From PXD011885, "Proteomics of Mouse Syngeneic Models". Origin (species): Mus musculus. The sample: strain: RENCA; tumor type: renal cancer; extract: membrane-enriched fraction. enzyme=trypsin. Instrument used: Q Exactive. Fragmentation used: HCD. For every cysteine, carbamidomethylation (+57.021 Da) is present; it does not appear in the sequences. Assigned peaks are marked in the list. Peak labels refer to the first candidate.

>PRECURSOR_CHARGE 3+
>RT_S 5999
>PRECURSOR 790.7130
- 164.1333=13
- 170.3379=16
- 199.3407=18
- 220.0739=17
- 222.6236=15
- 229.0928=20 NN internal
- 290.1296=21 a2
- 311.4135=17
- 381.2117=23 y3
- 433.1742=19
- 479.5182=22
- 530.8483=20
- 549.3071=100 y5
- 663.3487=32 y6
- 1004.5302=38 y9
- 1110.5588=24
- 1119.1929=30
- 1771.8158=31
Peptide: WMEFDRTETAVNNLNPAFSK [60%]